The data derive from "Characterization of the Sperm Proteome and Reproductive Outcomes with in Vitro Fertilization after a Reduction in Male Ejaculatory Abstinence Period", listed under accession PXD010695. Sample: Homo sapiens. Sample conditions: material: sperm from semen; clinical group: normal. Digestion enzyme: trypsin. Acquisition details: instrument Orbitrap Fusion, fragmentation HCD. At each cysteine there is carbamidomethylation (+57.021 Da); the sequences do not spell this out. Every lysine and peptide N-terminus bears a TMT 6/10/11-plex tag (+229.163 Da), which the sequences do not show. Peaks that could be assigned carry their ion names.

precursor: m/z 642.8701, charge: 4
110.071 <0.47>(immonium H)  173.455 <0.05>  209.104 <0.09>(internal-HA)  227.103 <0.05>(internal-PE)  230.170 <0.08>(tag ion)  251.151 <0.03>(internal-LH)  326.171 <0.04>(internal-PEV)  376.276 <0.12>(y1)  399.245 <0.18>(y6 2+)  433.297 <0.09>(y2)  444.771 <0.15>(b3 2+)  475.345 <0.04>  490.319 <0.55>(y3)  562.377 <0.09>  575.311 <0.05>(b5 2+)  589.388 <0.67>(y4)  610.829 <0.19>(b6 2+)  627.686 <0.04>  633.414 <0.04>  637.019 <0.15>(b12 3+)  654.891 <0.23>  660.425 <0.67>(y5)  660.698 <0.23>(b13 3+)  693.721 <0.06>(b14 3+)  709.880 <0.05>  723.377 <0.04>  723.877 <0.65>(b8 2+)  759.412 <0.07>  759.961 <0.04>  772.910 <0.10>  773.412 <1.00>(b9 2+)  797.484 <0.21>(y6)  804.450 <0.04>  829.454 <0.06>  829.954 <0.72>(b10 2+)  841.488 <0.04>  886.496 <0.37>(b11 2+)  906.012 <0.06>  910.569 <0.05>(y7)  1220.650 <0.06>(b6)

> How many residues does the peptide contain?
Number of residues: 17.

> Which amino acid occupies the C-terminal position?
Lysine, symbol K.

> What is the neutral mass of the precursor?
2567.451 Da, from (m/z − 1.00728) × 4.

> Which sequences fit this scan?
KWDTCAPEVILHAVGGK
Chance of being right: 0.99
Next best: none

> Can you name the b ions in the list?
b3, b5, b6, b8, b9, b10, b11, b12, b13 and b14.

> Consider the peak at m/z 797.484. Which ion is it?
m/z 797.484 is assigned as y6, that is, the last 6 residues (HAVGGK), charge 1+.

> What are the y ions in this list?
y1, y2, y3, y4, y5, y6 and y7.

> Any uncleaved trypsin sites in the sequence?
1: after K1.